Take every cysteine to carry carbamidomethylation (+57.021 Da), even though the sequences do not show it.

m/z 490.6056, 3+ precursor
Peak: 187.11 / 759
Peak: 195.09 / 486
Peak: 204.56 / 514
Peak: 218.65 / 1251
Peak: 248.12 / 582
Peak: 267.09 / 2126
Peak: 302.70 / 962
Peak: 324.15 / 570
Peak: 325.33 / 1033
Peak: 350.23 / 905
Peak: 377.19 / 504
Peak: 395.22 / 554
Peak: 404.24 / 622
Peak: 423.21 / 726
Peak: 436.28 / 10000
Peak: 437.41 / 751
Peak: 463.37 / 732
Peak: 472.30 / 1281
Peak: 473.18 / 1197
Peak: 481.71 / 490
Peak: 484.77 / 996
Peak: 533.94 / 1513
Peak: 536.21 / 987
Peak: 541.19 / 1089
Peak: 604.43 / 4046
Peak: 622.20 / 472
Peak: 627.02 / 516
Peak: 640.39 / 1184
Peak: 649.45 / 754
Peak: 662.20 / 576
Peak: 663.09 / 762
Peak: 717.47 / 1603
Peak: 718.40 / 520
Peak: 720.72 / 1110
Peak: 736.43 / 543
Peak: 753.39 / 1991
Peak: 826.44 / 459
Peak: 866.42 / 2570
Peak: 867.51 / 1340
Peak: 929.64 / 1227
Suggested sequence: HGLQPALLVHWAQ
How sure: firm
Formula: C69H104N20O16; Error: +0.7 ppm; Intensity explained: 71%; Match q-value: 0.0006; Organism: Mus musculus; Neutral mass: 1468.795 Da; Cleavage: one end was not made by the enzyme
Assignments:
y3 +WAQ 404.24
y4 +H 541.19
y5 +V 640.39
y6 +L 753.39
y6²⁺ 377.19
y7 +L 866.42
b2 +HG 195.09
b4 +LQ 436.28
b4²⁺ 218.65
b5²⁺ +P 267.09
b6 +A 604.43
b6²⁺ 302.70
b7 +L 717.47
b9 +LV 929.64
b10²⁺ +H 533.94
b11²⁺ +W 627.02
y6-NH3 736.43
precursor-H2O³⁺ 484.77
b4 isotope 437.41
b7 isotope 718.40
y7 isotope 867.51

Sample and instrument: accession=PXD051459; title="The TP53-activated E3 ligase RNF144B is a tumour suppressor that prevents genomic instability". The sample originates from Mus musculus. The sample: material: oncogene-expressing (E1A, HRas G12V) mouse embryonic fibroblasts; genotype: control shRNA (Renilla); medium: DMEM with 10% FBS. Cleavage enzyme: trypsin. Recorded with HCD fragmentation (instrument: Orbitrap Eclipse). The fragment scans are low resolution (about ±0.5 m/z).